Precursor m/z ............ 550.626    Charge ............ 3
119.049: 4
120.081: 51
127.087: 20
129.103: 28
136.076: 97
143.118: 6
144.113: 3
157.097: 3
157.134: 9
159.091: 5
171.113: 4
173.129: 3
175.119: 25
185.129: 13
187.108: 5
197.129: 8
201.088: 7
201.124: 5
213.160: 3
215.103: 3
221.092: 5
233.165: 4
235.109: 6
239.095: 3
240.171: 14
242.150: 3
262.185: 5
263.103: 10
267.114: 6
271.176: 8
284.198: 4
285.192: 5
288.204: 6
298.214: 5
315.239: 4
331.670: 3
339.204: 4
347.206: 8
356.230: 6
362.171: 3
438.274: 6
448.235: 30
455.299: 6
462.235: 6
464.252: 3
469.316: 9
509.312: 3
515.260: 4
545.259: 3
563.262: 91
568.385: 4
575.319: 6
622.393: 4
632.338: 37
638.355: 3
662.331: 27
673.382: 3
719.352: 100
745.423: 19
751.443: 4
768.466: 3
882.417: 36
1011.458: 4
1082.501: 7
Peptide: IALK(carb)VAEYGVDC(cam)LR (confidence 90%)
Molecular formula: C72H120N20O22S
Calculated mass: 1648.8607 Da
Share of listed intensity explained: 68%
Bond coverage: 12 of 13
Organism: Enterobacter cloacae
Observed mass: 1648.856 Da
Identified fragments: 175.119: y1; 288.204: y2; 448.235: y3; 563.262: y4; 662.331: y5; 331.670: y5++; 719.352: y6; 882.417: y7; 1011.458: y8; 1082.501: y9; 185.129: b2; 298.214: b3; 469.316: b4; 568.385: b5; 768.466: b7; 271.176: y2-NH3; 545.259: y4-H2O; 622.393: b6-NH3; 751.443: b7-NH3; 157.134: a2; 129.103: internal GV-CO; 143.118: internal VA-CO; 157.097: internal GV; 171.113: internal VA; 187.108: internal VD-CO; 201.088: internal AE; 215.103: internal VD; 221.092: internal YG; 285.192: internal LK(carb); 356.230: internal ALK(carb); 455.299: internal ALK(carb)V; 136.076: imm. Y

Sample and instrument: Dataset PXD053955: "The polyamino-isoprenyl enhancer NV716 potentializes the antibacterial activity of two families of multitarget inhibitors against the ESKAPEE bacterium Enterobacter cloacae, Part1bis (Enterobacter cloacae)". The sample under study is from Enterobacter cloacae. Sample conditions: strain: ATCC 23355; material: cell lysate; extract: streptavidin enrichment of click-labelled proteins. enzyme=trypsin. Acquisition instrument: Q Exactive Plus. Multiply charged fragments may be listed at their singly charged m/z, since the data were charge-deconvoluted.